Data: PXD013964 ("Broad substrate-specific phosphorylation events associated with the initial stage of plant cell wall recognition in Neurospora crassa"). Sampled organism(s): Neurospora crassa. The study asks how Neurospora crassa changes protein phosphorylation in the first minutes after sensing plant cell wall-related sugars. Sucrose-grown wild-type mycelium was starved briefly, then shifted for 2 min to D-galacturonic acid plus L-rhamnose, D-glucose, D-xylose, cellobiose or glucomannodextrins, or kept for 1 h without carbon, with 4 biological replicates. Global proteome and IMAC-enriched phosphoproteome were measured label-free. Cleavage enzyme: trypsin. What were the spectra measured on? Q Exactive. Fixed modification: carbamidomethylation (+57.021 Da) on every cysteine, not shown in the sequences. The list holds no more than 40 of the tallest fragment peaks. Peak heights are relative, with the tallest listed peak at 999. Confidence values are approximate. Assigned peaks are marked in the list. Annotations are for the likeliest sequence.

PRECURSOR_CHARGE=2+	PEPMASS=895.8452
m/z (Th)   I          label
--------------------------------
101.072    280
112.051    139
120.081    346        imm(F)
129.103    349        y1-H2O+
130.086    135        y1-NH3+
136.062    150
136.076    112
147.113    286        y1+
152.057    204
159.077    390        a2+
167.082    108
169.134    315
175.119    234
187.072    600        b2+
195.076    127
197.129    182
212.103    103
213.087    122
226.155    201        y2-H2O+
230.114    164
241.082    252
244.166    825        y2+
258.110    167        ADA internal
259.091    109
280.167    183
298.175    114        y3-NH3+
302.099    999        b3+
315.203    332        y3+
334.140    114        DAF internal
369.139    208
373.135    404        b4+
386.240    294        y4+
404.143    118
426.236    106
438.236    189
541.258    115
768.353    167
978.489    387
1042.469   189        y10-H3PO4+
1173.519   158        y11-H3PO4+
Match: DADAFMES(ph)DDEVAAPK (99%)
Chemical formula: C71H108N17O33PS | Calculated mass: 1789.6754 Da | Precursor error: +0.3 ppm | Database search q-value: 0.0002 | From protein: Eukaryotic translation initiation factor 3 subunit C (nip-1, Q7SBD4)